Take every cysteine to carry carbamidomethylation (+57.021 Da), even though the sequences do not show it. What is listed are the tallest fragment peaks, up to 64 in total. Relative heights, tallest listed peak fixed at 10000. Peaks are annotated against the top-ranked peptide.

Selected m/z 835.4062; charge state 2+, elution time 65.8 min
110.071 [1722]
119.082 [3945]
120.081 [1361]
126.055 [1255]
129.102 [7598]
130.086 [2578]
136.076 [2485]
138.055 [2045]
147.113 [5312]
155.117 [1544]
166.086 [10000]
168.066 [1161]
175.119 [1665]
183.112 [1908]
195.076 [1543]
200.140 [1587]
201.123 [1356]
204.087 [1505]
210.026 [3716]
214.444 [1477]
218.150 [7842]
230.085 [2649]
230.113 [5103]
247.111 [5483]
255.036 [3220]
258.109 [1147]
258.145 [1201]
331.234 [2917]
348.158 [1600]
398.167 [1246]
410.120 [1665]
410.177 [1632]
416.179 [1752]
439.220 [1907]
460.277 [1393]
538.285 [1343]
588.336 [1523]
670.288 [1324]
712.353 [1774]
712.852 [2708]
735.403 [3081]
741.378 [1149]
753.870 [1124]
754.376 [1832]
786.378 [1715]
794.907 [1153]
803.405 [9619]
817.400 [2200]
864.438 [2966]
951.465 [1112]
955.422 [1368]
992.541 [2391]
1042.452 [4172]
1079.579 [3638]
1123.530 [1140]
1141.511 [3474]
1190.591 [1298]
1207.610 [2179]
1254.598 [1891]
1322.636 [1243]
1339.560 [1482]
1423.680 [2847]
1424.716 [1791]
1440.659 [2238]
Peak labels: 147.113: y1 | 218.150: y2 | 331.234: y3 | 460.277: y4 | 588.336: y5 | 735.403: y6 | 864.438: y7 | 992.541: y8 | 1079.579: y9 | 712.353: y12^2+ | 247.111: b2 | 348.158: b3 | 670.288: b11^2+ | 129.102: y1-H2O | 130.086: y1-NH3 | 200.140: y2-H2O | 201.123: y2-NH3 | 1190.591: y10-NH3 | 183.112: b2-CH4SO | 803.405: precursor-CH4SO^2+ | 120.081: Imm-F | 712.852: y12^2+ M+1
Possible peptides: {"VM(ox)TDQSKEFQEIAK": "99%"}
PTMs: oxidation on M2
Precursor mass error: -3.0 ppm
Explained intensity: 44%
Backbone bonds with an ion: 11 of 13
Protein match: Mammalian ependymin-related protein 1-like (DPMN_088273, A0A9D4KTU5)
Protein positions: 33-46
Precursor neutral mass: 1668.798 Da

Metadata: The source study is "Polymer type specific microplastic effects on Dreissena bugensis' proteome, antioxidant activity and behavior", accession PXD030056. Organism(s): Dreissena rostriformis bugensis. Sample conditions: material: digestive gland. Digestion of the proteins employed trypsin. Data acquired on Q Exactive HF-X.